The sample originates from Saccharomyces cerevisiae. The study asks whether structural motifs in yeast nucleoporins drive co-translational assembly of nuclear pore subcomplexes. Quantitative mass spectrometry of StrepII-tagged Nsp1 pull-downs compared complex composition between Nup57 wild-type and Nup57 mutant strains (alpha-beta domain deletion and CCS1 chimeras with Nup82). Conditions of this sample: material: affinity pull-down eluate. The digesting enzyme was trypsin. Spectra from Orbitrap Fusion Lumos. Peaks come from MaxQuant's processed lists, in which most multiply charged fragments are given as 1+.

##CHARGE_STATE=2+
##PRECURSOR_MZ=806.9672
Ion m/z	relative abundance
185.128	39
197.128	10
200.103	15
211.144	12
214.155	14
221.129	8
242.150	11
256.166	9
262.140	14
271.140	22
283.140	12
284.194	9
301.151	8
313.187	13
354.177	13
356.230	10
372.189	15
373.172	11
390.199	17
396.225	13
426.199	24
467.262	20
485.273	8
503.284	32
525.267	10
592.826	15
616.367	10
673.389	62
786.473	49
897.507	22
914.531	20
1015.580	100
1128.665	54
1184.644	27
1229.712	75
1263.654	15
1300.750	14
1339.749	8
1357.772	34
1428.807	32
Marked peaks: 262.140 (y(2)), 390.199 (y(3)), 503.284 (y(4)), 616.367 (y(5)), 673.389 (y(6)), 786.473 (y(7)), 914.531 (y(8)), 1015.580 (y(9)), 1128.665 (y(10)), 1229.712 (y(11)), 1300.750 (y(12)), 1357.772 (y(13)), 1428.807 (y(14)), 185.128 (b(2)), 256.166 (b(3)), 313.187 (b(4)), 485.273 (b(6)), 372.189 (y(3)-H2O), 373.172 (y(3)-NH3), 897.507 (y(8)-NH3), 1339.749 (y(13)-H2O), 467.262 (b(6)-H2O), 200.103 (AAG internal), 214.155 (QL-CO internal), 242.150 (QL internal), 271.140 (AAGA internal), 301.151 (AGAT internal)
Top candidate: IAAGATLTQLGLLQDK
Probability: 99%
Close rivals: none close
Elemental formula: C71H125N19O23; Calculated mass: 1611.9196 Da; Precursor error: +0.2 ppm; Explained intensity: 80%; Bonds covered: 13 of 15; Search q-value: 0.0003; Source protein: Pyruvate carboxylase 2 (PYC2, P32327); Position in protein: 336-351; Species: Saccharomyces cerevisiae; Peptide ends: one end was not made by the enzyme; Stretches of unproven order: I1-A2, D15-K16